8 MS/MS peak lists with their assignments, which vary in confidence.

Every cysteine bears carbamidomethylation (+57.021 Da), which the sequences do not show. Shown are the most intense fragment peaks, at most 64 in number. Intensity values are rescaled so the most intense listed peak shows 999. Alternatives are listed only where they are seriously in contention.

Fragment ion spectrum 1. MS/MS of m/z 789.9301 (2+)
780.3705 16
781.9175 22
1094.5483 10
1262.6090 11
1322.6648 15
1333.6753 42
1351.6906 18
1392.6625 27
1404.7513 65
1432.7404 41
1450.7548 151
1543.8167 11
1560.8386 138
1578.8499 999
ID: KKVEAQLQELQVK + a calcium ion in place of two protons (+37.947 Da) (site open), probability 40%; alternatively something else, probability 60%
Annotated peaks:
780.3705 16 n/a
781.9175 22 n/a
1094.5483 10 n/a
1262.6090 11 n/a
1322.6648 15 y11
1333.6753 42 b11
1351.6906 18 n/a
1392.6625 27 n/a
1404.7513 65 a12
1432.7404 41 b12
1450.7548 151 y12
1543.8167 11 n/a
1560.8386 138 n/a
1578.8499 999 parent

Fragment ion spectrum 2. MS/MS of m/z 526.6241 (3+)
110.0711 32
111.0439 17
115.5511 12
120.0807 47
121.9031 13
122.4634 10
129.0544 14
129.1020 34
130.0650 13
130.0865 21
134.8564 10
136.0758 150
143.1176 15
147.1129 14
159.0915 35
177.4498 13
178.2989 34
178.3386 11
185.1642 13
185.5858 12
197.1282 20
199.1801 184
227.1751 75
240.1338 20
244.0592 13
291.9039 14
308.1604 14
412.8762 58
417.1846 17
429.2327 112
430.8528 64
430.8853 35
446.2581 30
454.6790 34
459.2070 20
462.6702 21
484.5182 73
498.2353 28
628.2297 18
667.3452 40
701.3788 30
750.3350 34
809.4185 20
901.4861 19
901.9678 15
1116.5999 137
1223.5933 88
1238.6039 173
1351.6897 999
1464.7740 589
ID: not identified

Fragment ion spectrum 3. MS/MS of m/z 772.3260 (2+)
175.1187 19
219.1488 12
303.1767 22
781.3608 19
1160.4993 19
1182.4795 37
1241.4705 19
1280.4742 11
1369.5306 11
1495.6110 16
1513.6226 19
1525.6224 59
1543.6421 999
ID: VFDYSEYWEGAR + a sodium ion in place of a proton (+21.982 Da) (site open), probability 40%; alternatively something else, probability 60%
Annotated peaks:
175.1187 19 y1
219.1488 12 a2
303.1767 22 y3
781.3608 19 y6
1160.4993 19 y9
1182.4795 37 n/a
1241.4705 19 b9
1280.4742 11 b10-H2O
1369.5306 11 b11
1495.6110 16 n/a
1513.6226 19 n/a
1525.6224 59 n/a
1543.6421 999 parent

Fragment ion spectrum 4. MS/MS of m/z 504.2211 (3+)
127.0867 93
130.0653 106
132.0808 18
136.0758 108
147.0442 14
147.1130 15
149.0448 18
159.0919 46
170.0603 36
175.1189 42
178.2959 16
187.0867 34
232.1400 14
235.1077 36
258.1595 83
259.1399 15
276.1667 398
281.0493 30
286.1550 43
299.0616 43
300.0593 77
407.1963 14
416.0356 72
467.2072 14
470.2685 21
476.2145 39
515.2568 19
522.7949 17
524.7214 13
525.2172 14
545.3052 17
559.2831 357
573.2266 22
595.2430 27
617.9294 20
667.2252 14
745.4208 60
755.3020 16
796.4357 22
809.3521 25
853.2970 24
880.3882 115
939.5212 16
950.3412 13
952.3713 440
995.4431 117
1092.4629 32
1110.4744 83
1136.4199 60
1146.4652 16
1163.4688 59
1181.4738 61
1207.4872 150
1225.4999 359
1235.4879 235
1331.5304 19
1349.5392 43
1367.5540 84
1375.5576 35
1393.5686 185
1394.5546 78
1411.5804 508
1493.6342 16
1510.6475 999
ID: VWDDGIIDPADTR, carrying a calcium ion in place of two protons (+37.947 Da) at an undetermined site, probability 90%
Annotated peaks:
127.0867 93 n/a
130.0653 106 n/a
132.0808 18 n/a
136.0758 108 n/a
147.0442 14 n/a
147.1130 15 n/a
149.0448 18 n/a
159.0919 46 imm W
170.0603 36 n/a
175.1189 42 y1
178.2959 16 n/a
187.0867 34 n/a
232.1400 14 n/a
235.1077 36 n/a
258.1595 83 a2
259.1399 15 y2-NH3
276.1667 398 y2
281.0493 30 n/a
286.1550 43 b2
299.0616 43 n/a
300.0593 77 n/a
407.1963 14 n/a
416.0356 72 n/a
467.2072 14 n/a
470.2685 21 n/a
476.2145 39 n/a
515.2568 19 n/a
522.7949 17 n/a
524.7214 13 n/a
525.2172 14 n/a
545.3052 17 n/a
559.2831 357 y5
573.2266 22 b5
595.2430 27 n/a
617.9294 20 n/a
667.2252 14 n/a
745.4208 60 n/a
755.3020 16 n/a
796.4357 22 n/a
809.3521 25 n/a
853.2970 24 n/a
880.3882 115 n/a
939.5212 16 n/a
950.3412 13 n/a
952.3713 440 b8
995.4431 117 y9
1092.4629 32 y10-H2O
1110.4744 83 y10
1136.4199 60 n/a
1146.4652 16 n/a
1163.4688 59 n/a
1181.4738 61 n/a
1207.4872 150 y11-H2O
1225.4999 359 y11
1235.4879 235 b11
1331.5304 19 n/a
1349.5392 43 n/a
1367.5540 84 n/a
1375.5576 35 n/a
1393.5686 185 y12-H2O
1394.5546 78 y12-NH3
1411.5804 508 y12
1493.6342 16 n/a
1510.6475 999 parent

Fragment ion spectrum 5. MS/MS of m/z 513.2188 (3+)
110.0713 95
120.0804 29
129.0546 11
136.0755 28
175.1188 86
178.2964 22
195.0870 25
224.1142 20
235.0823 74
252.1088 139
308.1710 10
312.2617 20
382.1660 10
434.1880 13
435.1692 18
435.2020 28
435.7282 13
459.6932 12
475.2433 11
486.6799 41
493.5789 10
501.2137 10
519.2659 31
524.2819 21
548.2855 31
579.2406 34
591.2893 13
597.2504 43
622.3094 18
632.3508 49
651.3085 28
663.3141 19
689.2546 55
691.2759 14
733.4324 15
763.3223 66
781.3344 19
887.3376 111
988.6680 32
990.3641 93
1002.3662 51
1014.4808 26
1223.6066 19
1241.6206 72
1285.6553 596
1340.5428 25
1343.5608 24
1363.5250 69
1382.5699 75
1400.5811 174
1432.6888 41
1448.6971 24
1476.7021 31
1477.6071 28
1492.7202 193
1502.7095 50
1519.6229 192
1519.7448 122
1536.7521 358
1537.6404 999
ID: HGIVEDWDLMER with a calcium ion in place of two protons (+37.947 Da); the site is not settled, probability 90%
Annotated peaks:
110.0713 95 imm H
120.0804 29 n/a
129.0546 11 n/a
136.0755 28 n/a
175.1188 86 y1
178.2964 22 n/a
195.0870 25 b2
224.1142 20 n/a
235.0823 74 n/a
252.1088 139 n/a
308.1710 10 b3
312.2617 20 n/a
382.1660 10 n/a
434.1880 13 n/a
435.1692 18 n/a
435.2020 28 y3
435.7282 13 n/a
459.6932 12 n/a
475.2433 11 n/a
486.6799 41 b8-H2O(2+)
493.5789 10 n/a
501.2137 10 n/a
519.2659 31 n/a
524.2819 21 n/a
548.2855 31 y4
579.2406 34 n/a
591.2893 13 n/a
597.2504 43 n/a
622.3094 18 n/a
632.3508 49 n/a
651.3085 28 n/a
663.3141 19 y5
689.2546 55 b6
691.2759 14 n/a
733.4324 15 n/a
763.3223 66 n/a
781.3344 19 n/a
887.3376 111 n/a
988.6680 32 n/a
990.3641 93 b8
1002.3662 51 y7
1014.4808 26 n/a
1223.6066 19 n/a
1241.6206 72 n/a
1285.6553 596 n/a
1340.5428 25 n/a
1343.5608 24 y10
1363.5250 69 b11
1382.5699 75 y11-H2O
1400.5811 174 y11
1432.6888 41 n/a
1448.6971 24 n/a
1476.7021 31 n/a
1477.6071 28 n/a
1492.7202 193 n/a
1502.7095 50 n/a
1519.6229 192 n/a
1519.7448 122 n/a
1536.7521 358 n/a
1537.6404 999 parent

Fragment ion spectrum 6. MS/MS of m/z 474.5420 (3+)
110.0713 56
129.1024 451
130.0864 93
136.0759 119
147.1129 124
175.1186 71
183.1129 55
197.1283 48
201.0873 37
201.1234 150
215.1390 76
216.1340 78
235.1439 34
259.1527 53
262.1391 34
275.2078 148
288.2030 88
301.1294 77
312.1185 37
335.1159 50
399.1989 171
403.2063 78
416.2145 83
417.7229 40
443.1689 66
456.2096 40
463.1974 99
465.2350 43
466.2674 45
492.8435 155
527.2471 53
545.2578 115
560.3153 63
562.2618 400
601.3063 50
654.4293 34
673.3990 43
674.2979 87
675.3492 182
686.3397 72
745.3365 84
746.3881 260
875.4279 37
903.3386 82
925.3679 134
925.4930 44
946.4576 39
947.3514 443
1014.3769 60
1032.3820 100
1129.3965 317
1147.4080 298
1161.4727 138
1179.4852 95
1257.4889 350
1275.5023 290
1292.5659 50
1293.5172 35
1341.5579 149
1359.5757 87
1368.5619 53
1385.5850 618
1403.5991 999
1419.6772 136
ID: ELTYQTEEDKK + a calcium ion in place of two protons (+37.947 Da) (site open), probability 90%
Annotated peaks:
110.0713 56 n/a
129.1024 451 y1-H2O
130.0864 93 y1-NH3
136.0759 119 imm Y
147.1129 124 y1
175.1186 71 n/a
183.1129 55 n/a
197.1283 48 n/a
201.0873 37 n/a
201.1234 150 n/a
215.1390 76 a2
216.1340 78 n/a
235.1439 34 n/a
259.1527 53 n/a
262.1391 34 n/a
275.2078 148 y2
288.2030 88 n/a
301.1294 77 n/a
312.1185 37 n/a
335.1159 50 n/a
399.1989 171 n/a
403.2063 78 n/a
416.2145 83 n/a
417.7229 40 n/a
443.1689 66 n/a
456.2096 40 n/a
463.1974 99 n/a
465.2350 43 n/a
466.2674 45 n/a
492.8435 155 n/a
527.2471 53 n/a
545.2578 115 n/a
560.3153 63 n/a
562.2618 400 n/a
601.3063 50 n/a
654.4293 34 n/a
673.3990 43 n/a
674.2979 87 n/a
675.3492 182 n/a
686.3397 72 n/a
745.3365 84 n/a
746.3881 260 n/a
875.4279 37 n/a
903.3386 82 b7
925.3679 134 n/a
925.4930 44 n/a
946.4576 39 n/a
947.3514 443 n/a
1014.3769 60 b8-H2O
1032.3820 100 b8
1129.3965 317 b9-H2O
1147.4080 298 b9
1161.4727 138 y9-H2O
1179.4852 95 y9
1257.4889 350 b10-H2O
1275.5023 290 b10
1292.5659 50 y10
1293.5172 35 n/a
1341.5579 149 n/a
1359.5757 87 n/a
1368.5619 53 n/a
1385.5850 618 n/a
1403.5991 999 n/a
1419.6772 136 n/a

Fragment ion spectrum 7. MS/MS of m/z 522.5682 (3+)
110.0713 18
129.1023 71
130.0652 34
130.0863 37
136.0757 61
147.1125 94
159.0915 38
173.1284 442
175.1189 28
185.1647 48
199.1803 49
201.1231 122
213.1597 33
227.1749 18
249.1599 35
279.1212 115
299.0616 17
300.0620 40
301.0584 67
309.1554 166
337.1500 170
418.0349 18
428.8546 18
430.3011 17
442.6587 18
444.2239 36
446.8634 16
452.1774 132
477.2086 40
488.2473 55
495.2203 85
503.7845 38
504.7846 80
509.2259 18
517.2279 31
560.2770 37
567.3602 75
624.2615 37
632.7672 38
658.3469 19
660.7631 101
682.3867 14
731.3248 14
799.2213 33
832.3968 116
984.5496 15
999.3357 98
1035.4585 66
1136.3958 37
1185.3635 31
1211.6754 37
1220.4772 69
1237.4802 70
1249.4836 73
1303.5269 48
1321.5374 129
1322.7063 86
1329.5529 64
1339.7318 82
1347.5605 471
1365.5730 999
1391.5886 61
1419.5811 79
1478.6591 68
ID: SLTNDWEDHLAVK, carrying a calcium ion in place of two protons (+37.947 Da) at an undetermined site, probability 90%
Annotated peaks:
110.0713 18 imm H
129.1023 71 y1-H2O
130.0652 34 n/a
130.0863 37 y1-NH3
136.0757 61 n/a
147.1125 94 y1
159.0915 38 imm W
173.1284 442 a2
175.1189 28 n/a
185.1647 48 n/a
199.1803 49 n/a
201.1231 122 b2
213.1597 33 n/a
227.1749 18 n/a
249.1599 35 n/a
279.1212 115 n/a
299.0616 17 n/a
300.0620 40 n/a
301.0584 67 n/a
309.1554 166 n/a
337.1500 170 n/a
418.0349 18 n/a
428.8546 18 n/a
430.3011 17 y4
442.6587 18 n/a
444.2239 36 n/a
446.8634 16 n/a
452.1774 132 n/a
477.2086 40 n/a
488.2473 55 n/a
495.2203 85 n/a
503.7845 38 n/a
504.7846 80 n/a
509.2259 18 y8-H2O(2+)
517.2279 31 n/a
560.2770 37 n/a
567.3602 75 y5
624.2615 37 n/a
632.7672 38 y10(2+)
658.3469 19 n/a
660.7631 101 b11(2+)
682.3867 14 y6
731.3248 14 y12-NH3(2+)
799.2213 33 n/a
832.3968 116 n/a
984.5496 15 n/a
999.3357 98 b8
1035.4585 66 y8
1136.3958 37 b9
1185.3635 31 n/a
1211.6754 37 n/a
1220.4772 69 n/a
1237.4802 70 n/a
1249.4836 73 b10
1303.5269 48 n/a
1321.5374 129 n/a
1322.7063 86 n/a
1329.5529 64 n/a
1339.7318 82 n/a
1347.5605 471 y11-H2O
1365.5730 999 y11
1391.5886 61 a12
1419.5811 79 b12
1478.6591 68 y12

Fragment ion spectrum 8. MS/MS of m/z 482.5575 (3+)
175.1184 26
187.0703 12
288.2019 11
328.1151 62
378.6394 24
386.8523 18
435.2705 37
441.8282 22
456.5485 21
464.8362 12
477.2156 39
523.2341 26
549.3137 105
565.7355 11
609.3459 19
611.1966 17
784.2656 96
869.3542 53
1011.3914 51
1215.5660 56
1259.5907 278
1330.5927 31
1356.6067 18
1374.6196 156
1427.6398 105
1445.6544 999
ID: ADTLTDEINFLR, carrying a calcium ion in place of two protons (+37.947 Da) at an undetermined site, probability 90%
Annotated peaks:
175.1184 26 y1
187.0703 12 b2
288.2019 11 y2
328.1151 62 n/a
378.6394 24 n/a
386.8523 18 y9(3+)
435.2705 37 y3
441.8282 22 n/a
456.5485 21 n/a
464.8362 12 n/a
477.2156 39 n/a
523.2341 26 y8(2+)
549.3137 105 y4
565.7355 11 n/a
609.3459 19 n/a
611.1966 17 n/a
784.2656 96 b7
869.3542 53 n/a
1011.3914 51 b9
1215.5660 56 n/a
1259.5907 278 y10
1330.5927 31 n/a
1356.6067 18 y11-H2O
1374.6196 156 y11
1427.6398 105 n/a
1445.6544 999 parent

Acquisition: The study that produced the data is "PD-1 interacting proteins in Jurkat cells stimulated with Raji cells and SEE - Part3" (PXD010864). The sample was obtained from Homo sapiens. Enzyme used for proteolysis: trypsin. MS/MS acquired on Orbitrap Fusion Lumos. Peaks come from MaxQuant's processed lists, in which most multiply charged fragments are given as 1+.